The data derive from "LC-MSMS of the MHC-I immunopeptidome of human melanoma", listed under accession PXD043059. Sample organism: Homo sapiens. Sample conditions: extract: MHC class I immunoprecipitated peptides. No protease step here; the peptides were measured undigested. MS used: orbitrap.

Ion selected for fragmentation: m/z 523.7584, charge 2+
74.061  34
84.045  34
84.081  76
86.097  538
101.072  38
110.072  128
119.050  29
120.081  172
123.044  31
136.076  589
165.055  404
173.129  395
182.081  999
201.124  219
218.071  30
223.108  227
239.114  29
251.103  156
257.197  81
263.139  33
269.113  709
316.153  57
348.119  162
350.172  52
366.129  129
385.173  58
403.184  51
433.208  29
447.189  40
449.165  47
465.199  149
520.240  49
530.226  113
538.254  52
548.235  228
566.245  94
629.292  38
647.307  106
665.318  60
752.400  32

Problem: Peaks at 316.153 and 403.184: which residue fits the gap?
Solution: The match is serine (S): gap 87.031, residue mass 87.032.

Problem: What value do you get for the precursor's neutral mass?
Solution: Subtract 1.00728 from the m/z and multiply the result by 2: 1045.502 Da.

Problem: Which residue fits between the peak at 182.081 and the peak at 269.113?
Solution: Delta = 87.032; match: serine (S) (residue mass 87.032).

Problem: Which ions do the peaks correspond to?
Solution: y1 (182.08); y2 (269.11); imm. Y (136.08); imm. L/I (86.10); a2 (173.13); b5-H2O (548.24); b2 (201.12); internal DSY-H2O (348.12); y2-H2O (251.10); internal VDSY (465.20); internal DSY (366.13); b6-H2O (647.31); b5 (566.25); b6 (665.32); b4-H2O (385.17); b3 (316.15); internal SYV (350.17); a5 (538.25); b4 (403.18); a1 (74.06); internal YV (263.14)

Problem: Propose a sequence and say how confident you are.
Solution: TVDSYVISY
Probability correct: 99%
Not ruled out: nothing close

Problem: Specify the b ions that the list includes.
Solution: b2, b3, b4, b5 and b6.

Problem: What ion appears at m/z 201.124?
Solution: Ion: b2. m/z: 201.124. Corresponds to the first 2 residues (TV), charge 1+.

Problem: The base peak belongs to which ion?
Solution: The ion at m/z 182.081 is y1, corresponding to the last residue (Y), charge 1+.